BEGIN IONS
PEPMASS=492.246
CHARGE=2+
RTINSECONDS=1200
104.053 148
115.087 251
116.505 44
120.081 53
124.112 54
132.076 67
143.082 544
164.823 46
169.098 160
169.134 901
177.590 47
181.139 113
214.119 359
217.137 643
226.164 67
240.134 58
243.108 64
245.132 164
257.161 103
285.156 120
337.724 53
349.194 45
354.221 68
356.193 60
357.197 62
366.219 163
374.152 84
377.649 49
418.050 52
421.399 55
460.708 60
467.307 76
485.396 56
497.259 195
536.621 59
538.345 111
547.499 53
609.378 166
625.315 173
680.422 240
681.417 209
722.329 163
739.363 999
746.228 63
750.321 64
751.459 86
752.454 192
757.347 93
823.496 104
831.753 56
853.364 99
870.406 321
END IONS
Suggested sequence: LMNQMNAR[+6.0201]
Confidence: 0.99
Modifications: a heavy SILAC label on R8
Theoretical neutral mass: 982.4784 Da
Matched intensity: 39%
Bonds covered: 6 of 7
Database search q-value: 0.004
Source protein: Hydroxysteroid dehydrogenase-like protein 2 (HSDL2, Q6YN16)
Location: 410-417
Taxon: Homo sapiens
Residues the ladder does not order: N6-A7
Assignments: 739.36: y6 | 217.14: a2 | 870.41: y7 | 497.26: y4 | 625.32: y5 | 245.13: b2 | 722.33: y6-17 | 366.22: y3 | 104.05: immonium M | 181.14: y1 | 374.15: int MNQ | 349.19: y3-17

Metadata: Organism: Homo sapiens. Conditions of this sample: strain: MKN-74; material: cells; health: stomach cancer; fraction: fraction 7. The protein sample was treated with trypsin for digestion. Precursors were fragmented using HCD; instrument: Q Exactive.